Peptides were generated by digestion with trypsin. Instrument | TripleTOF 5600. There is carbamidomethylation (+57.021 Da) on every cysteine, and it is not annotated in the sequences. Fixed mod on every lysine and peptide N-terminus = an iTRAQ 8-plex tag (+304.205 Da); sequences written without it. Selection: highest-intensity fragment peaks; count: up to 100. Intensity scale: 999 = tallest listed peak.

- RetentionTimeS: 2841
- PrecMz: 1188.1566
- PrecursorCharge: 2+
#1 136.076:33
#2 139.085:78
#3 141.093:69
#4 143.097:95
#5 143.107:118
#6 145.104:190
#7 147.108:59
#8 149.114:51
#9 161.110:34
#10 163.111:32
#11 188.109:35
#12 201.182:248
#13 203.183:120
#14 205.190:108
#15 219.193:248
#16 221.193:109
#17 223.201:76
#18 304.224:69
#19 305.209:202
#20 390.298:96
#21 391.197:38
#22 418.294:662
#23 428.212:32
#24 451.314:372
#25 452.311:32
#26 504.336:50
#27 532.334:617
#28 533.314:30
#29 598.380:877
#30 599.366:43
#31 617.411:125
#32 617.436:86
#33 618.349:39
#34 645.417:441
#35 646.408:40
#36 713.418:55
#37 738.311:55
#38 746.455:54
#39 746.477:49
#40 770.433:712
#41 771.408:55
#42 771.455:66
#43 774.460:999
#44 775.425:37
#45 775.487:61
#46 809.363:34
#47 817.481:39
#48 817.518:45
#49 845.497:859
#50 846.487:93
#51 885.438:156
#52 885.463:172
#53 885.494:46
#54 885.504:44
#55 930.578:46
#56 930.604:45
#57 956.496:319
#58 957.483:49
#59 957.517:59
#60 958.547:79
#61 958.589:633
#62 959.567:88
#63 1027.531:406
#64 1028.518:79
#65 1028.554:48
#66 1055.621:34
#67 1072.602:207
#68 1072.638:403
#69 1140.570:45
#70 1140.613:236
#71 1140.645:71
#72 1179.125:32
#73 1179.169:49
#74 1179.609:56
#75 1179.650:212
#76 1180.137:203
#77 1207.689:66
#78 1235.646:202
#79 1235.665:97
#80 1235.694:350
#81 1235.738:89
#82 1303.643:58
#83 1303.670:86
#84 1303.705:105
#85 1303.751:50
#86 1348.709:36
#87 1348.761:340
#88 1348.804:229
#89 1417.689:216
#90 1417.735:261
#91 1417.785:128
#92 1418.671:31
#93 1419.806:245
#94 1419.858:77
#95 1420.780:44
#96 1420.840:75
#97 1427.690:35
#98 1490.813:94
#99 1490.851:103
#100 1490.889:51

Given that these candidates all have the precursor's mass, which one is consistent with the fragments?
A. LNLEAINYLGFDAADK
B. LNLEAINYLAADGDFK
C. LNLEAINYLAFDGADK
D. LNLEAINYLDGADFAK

The answer is B. b and y ions that find a matching peak: 14 for A, 21 for B, 16 for C and 14 for D.

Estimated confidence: 99%
Ions assigned: [(774.46, "b4"), (598.38, "y2"), (845.50, "b5"), (770.43, "y4"), (418.29, "b1"), (958.59, "b6"), (532.33, "b2"), (645.42, "b3"), (1027.53, "y7"), (1072.64, "b7"), (451.31, "y1"), (1235.69, "b8"), (1348.76, "b9"), (956.50, "y6"), (1417.74, "y10"), (1419.81, "b10"), (1140.61, "y8"), (1179.65, "prec-NH3++"), (305.21, "cleaved tag"), (885.46, "y5"), (1490.85, "b11"), (390.30, "a1"), (1303.67, "y9"), (617.44, "a3"), (1207.69, "a8"), (713.42, "y3"), (504.34, "a2"), (1179.17, "prec-H2O++"), (391.20, "INY internal"), (1055.62, "b7-NH3"), (136.08, "immonium Y"), (428.21, "NLEA internal")]